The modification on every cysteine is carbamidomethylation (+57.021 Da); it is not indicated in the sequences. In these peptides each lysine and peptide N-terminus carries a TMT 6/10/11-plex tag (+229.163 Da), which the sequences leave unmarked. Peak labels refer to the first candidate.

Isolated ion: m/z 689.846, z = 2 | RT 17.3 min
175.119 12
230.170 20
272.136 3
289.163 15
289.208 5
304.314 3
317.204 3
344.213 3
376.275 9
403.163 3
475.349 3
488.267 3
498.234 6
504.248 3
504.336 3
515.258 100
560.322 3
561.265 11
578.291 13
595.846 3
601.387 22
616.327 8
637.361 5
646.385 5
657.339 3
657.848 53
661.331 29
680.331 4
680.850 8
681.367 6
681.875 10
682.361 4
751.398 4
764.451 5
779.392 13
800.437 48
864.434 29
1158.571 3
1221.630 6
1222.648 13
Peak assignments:
175.119: y1
289.163: y2
515.258: y4
317.204: b1
864.434: b6
272.136: y2-NH3
498.234: y4-NH3
800.437: b6-CH4SO
289.208: a1
657.848: precursor-CH4SO^2
230.170: whole tag
Top candidate: SM(ox)TLADPENR (prob. 0.90)
Mods: oxidation on M2; Elemental formula: C53[13C]4H96N15[15N]O21S; Bonds covered: 4 of 9; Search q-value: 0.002; Protein: Beta-1-syntrophin (Sntb1, A6HRH8); Protein positions: 255-264; Protein's organism: Rattus norvegicus; Observed mass: 1377.677 Da; Residues the ladder does not order: M2-D6, P7-E8

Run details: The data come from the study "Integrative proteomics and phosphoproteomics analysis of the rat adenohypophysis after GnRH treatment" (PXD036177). Species: Rattus norvegicus. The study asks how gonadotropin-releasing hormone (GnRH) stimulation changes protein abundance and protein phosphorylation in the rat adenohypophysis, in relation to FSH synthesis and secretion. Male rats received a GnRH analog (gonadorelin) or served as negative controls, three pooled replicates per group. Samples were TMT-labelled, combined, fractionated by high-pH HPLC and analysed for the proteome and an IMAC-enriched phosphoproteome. Sample details: material: adenohypophysis; multiplexed conditions: negative control and GnRH (gonadorelin) treated. Proteolytic enzyme: trypsin. Precursors were fragmented using HCD; instrument: Q Exactive HF.